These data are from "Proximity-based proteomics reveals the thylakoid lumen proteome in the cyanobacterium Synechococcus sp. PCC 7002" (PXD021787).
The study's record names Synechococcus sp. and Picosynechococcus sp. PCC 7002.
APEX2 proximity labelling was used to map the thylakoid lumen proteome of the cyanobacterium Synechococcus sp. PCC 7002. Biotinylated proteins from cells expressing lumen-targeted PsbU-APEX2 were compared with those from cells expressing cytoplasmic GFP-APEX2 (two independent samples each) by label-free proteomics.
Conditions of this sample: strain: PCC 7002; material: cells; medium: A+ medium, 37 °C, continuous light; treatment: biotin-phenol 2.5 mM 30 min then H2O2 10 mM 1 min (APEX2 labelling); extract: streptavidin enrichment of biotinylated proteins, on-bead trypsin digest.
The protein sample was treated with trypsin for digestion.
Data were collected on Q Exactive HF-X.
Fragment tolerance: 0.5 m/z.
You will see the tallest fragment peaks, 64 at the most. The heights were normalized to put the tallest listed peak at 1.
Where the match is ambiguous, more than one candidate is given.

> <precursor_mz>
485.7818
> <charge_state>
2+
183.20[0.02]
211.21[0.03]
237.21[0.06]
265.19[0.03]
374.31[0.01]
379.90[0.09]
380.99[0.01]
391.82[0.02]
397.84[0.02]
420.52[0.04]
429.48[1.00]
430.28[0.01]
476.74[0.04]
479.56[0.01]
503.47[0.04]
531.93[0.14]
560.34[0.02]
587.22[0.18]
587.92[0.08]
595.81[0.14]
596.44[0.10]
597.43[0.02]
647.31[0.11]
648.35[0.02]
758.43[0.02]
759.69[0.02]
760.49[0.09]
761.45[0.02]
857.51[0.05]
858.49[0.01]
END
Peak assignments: y3 +QVK 374.31, y5 +AD 560.34, y6 +S 647.31, y7 +L 760.49, y8 +P 857.51, y8(2+) 429.48, b2 +IP 211.21, a2 183.20, parent-H2O(2+) 476.74, y6+i 648.35, y7+i 761.45, y8+i 858.49
Sequences that fit:
- IPLSADQVK (secure, 99%)
Modified residues: none
Error: -0.5 ppm
Share of listed intensity explained: 58%